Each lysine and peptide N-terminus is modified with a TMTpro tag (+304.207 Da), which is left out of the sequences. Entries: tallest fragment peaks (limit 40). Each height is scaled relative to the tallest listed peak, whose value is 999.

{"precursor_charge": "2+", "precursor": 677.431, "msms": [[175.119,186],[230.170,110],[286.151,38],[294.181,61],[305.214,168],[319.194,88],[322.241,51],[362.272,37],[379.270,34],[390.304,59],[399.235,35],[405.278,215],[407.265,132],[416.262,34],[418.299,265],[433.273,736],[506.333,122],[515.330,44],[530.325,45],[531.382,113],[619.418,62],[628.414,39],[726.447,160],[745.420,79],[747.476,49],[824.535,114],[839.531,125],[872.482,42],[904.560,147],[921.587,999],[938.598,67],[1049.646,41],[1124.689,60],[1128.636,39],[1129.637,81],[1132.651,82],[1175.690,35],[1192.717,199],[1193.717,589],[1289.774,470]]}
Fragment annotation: 175.119 [y1 +R] | 416.262 [y3 +LQ] | 515.330 [y4 +V] | 628.414 [y5 +I] | 824.535 [y7 +PV] | 921.587 [y8 +P] | 433.273 [b1 +Q] | 530.325 [b2 +P] | 726.447 [b4 +PV] | 839.531 [b5 +I] | 938.598 [b6 +V] | 286.151 [y2-NH3] | 399.235 [y3-NH3] | 904.560 [y8-NH3] | 405.278 [a1] | 294.181 [internal PPV] | 407.265 [internal PPVI] | 506.333 [internal PPVIV] | 619.418 [internal PPVIVL] | 305.214 [tag ion]
Interpretation: QPPVIVLQR
Assignment confidence: 99%
Mods: only the fixed ones
Backbone bonds with an ion: 6 of 8
From protein: Serine protease HTRA1 (Htra1, Q9R118)
Neutral mass: 1352.847 Da

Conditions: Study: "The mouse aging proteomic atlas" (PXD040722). Taxonomy: Mus musculus. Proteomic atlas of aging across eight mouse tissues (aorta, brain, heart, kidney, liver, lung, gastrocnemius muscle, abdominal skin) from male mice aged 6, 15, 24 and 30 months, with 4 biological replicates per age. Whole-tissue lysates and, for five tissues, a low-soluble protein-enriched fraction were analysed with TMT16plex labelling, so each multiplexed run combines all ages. Experimental condition: strain: C57BL/6J; genotype: wild type; mixed in run: ages 6, 15, 24 and 30 months. The proteins had been digested by trypsin. Measured on Orbitrap Fusion Lumos.